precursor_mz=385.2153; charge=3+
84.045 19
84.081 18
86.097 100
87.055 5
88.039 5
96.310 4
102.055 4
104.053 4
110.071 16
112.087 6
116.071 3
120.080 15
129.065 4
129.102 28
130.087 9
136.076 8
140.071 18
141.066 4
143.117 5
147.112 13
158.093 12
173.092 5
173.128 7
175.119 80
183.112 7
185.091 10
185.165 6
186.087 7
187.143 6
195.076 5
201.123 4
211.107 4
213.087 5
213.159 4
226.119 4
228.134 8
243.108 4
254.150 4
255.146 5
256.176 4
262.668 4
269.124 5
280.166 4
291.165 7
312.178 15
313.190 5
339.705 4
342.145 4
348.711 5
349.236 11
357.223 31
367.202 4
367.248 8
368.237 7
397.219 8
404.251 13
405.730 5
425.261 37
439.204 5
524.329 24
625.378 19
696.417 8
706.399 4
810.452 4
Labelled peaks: y1 = 175.119 | y2 = 312.178 | y3 = 425.261 | y4 = 524.329 | y4 2+ = 262.668 | y5 = 625.378 | y5 2+ = 313.190 | y6 = 696.417 | y6 2+ = 348.711 | y7 = 810.452 | y7 2+ = 405.730 | y1-NH3 = 158.093 | y6-H2O 2+ = 339.705 | y7-NH3 2+ = 397.219 | b2-H2O = 213.087 | a1 = 102.055 | int(AT) = 173.092 | int(TV-CO) = 173.128 | int(TV-H2O) = 183.112 | int(VL-CO) = 185.165 | int(NA) = 186.087 | int(TV) = 201.123 | int(VL) = 213.159 | int(LN) = 228.134 | imm(E-H2O) = 84.045 | imm(L/I) = 86.097 | imm(N) = 87.055 | imm(H) = 110.071 | imm(R-NH3) = 112.087
Rank 1: ETLNATVLHR
Conf.: 99%
Close rivals: none
Precursor mass error: -0.9 ppm; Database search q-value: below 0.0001; Neutral mass: 1152.624 Da; Order not shown by the fragments: E1-L3

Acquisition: Taxon: Maribacter sp. MAR_2009_72. Sample details: strain: MAR_2009_72 (DSM 29384); material: cells; medium: HaHa_100V with 0.3 g/L casamino acids; treatment: galactose; dose: 2 g/L; time: harvest at OD600 0.25. The sample was digested using trypsin. Fragmentation was carried out by HCD, with Q Exactive HF as the instrument.